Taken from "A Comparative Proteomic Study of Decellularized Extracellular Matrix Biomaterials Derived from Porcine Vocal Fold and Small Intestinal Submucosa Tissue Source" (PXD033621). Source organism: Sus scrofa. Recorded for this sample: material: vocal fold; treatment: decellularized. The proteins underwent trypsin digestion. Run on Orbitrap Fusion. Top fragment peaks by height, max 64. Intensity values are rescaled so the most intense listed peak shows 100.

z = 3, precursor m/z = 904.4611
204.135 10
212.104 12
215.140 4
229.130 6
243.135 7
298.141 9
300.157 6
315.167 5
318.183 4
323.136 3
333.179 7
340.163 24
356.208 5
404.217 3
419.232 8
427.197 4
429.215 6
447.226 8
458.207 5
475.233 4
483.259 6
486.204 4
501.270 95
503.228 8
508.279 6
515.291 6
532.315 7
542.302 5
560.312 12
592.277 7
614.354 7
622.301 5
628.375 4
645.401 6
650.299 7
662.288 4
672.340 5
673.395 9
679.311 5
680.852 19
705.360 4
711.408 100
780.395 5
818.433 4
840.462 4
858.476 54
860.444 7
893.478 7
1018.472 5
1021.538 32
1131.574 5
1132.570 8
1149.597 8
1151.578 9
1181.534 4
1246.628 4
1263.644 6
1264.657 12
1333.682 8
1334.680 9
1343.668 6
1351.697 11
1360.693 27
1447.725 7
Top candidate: LEGFLLGYGSNLSPNQYFPLPAEGK
Certainty: secure, 99%
PTMs: none | Chemical formula: C127H187N29O37 | Monoisotopic mass: 2710.3643 Da | Matched intensity: 87% | Bonds covered: 19 of 24 | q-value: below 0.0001 | Precursor neutral mass: 2710.361 Da | Stretches of unproven order: L1-E2, G7-Y8, G9-N11, G24-K25
Fragment ions: {"y2": 204.14, "int. PN": 212.10, "a2": 215.14, "b2": 243.14, "int. PAE": 298.14, "b3": 300.16, "y3-H2O": 315.17, "int. GFL": 318.18, "y3": 333.18, "int. PNQ": 340.16, "y7²⁺": 356.21, "y4": 404.22, "a4": 419.23, "int. SPNQ": 427.20, "b4-H2O": 429.22, "b4": 447.23, "y5-H2O": 483.26, "y5": 501.27, "int. PNQY": 503.23, "int. PLPAE": 508.28, "a5": 532.32, "b5-H2O": 542.30, "b5": 560.31, "y6": 614.35, "a6": 645.40, "int. PNQYF": 650.30, "y12-NH3²⁺": 672.34, "b6": 673.40, "y12²⁺": 680.85, "y7": 711.41, "y8-H2O": 840.46, "y8": 858.48, "b8": 893.48, "y9": 1021.54, "y10-NH3": 1132.57, "y10": 1149.60, "b11": 1151.58, "y11": 1263.64, "b12": 1264.66, "b13-H2O": 1333.68, "b13-NH3": 1334.68, "y12-NH3": 1343.67, "b13": 1351.70, "y12": 1360.69, "y13": 1447.73}